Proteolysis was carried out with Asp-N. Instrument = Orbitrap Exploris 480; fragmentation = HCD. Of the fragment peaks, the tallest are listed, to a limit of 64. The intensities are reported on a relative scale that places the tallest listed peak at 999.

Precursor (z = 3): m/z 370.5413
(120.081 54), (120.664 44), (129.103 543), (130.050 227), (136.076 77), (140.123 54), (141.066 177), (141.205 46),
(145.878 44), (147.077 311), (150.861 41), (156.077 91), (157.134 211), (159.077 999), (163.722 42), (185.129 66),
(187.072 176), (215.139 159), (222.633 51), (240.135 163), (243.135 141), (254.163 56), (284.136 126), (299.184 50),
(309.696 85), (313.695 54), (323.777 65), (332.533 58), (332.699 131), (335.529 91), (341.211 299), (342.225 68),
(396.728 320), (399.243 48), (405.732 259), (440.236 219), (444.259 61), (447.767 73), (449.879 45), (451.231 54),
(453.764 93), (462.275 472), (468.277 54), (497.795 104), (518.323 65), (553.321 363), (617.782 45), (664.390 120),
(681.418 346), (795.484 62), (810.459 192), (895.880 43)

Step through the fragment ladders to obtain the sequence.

The precursor's neutral mass is 1108.602 Da, given m/z 370.5413 and charge 3+.

Take water plus a proton (19.018) as the start and read the y series from the C-terminus:
y1 147.077: +128.059 = Q
y2 284.136: +137.059 = H
y3 440.236: +156.100 = R
y4 553.321: +113.085 = L/I
y5 681.418: +128.097 = K
y6 810.459: +129.041 = E
Going from the last y ion to the whole peptide (MH+): 299.15 = possibly L/I + W

Reading, N- to C-terminus: <gap 299.15>EKLRHQ (unresolved stretches are given as masses). L is written for L/I.

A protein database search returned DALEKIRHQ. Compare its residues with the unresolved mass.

299.15: DAL, 299.148 by calculation
Whole peptide: calculated 1108.599 Da, measured 1108.602.

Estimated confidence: firm
Peak identities: y_1-NH3 = 130.050, y_1 = 147.077, int AL-CO = 157.134, a_2 = 159.077, int AL = 185.129, b_2 = 187.072, int LE-CO = 215.139, int LE = 243.135, y_2 = 284.136, y_5-NH3++ = 332.699, y_5++ = 341.211, y_6-H2O++ = 396.728, y_6++ = 405.732, y_3 = 440.236, y_7-NH3++ = 453.764, y_7++ = 462.275, y_8++ = 497.795, y_4 = 553.321, y_5-NH3 = 664.390, y_5 = 681.418, y_6 = 810.459